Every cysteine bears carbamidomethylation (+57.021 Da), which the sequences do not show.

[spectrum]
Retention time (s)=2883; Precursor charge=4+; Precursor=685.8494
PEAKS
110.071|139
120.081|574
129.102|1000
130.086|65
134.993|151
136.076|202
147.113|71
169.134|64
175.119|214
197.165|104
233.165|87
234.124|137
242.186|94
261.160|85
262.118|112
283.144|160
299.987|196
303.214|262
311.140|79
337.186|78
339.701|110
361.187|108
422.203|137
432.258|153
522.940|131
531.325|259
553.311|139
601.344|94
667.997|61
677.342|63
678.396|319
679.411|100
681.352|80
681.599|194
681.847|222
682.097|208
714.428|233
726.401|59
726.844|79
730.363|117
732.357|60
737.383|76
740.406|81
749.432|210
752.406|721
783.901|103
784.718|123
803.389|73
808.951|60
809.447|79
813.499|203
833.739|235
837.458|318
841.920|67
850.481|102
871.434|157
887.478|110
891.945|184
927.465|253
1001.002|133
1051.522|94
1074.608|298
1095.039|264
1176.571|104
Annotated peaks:
| m/z | ion |
|---|---|
| 120.08 | imm. F |
| 136.08 | imm. Y |
| 175.12 | y1 |
| 233.17 | LF-CO internal |
| 242.19 | b2 |
| 261.16 | LF internal |
| 283.14 | FY-CO internal |
| 303.21 | y2 |
| 311.14 | FY internal |
| 339.70 | y5++ |
| 432.26 | y3 |
| 522.94 | y13+++ |
| 531.33 | y4 |
| 678.40 | y5 |
| 681.35 | parent-H2O++++ |
| 681.60 | parent-NH3++++ |
| 681.85 | parent-NH3++++ iso1 |
| 682.10 | parent-NH3++++ iso2 |
| 726.40 | y12++ |
| 730.36 | y19+++ |
| 740.41 | b6 |
| 749.43 | y6 |
| 783.90 | y13++ |
| 784.72 | y20+++ |
| 833.74 | y21+++ |
| 850.48 | y7 |
| 871.43 | y22+++ |
| 891.95 | y15++ |
| 927.47 | y16++ |
| 1001.00 | y17++ |
| 1051.52 | y18++ |
| 1095.04 | y19++ |
| 1176.57 | y20++ |
First choice: KLFYSTFATDDRKEGMTAFVEKR 0.99
Modifications: none
Calculated mass: 2739.3690 Da
Share of listed intensity explained: 52%
Bonds covered: 17 of 22
Protein: Enoyl-CoA hydratase, mitochondrial (ECHS1, P30084)
Protein positions: 261-283

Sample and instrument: The sample analysed here came from Homo sapiens. Tissue homogenised in OFFGel buffer (urea, thiourea, DTT); 2 mg protein OFFGel fractionated (pH 3-10, 12 fractions); acetone precipitation, reduction, alkylation, trypsin digestion, stage-tip cleanup; 120 min acetonitrile gradient on Q Exactive, DDA. Conditions of this sample: run type: fraction series; material: ureter tissue; clinical group: healthy; extract: whole tissue protein extract, OFFGel isoelectric focusing prefractionation, tryptic digest; method: Q Exactive, 120 min reversed-phase gradient, DDA; fraction: OFFGel fraction 6. Enzyme: trypsin. MS2 fragmentation method: HCD.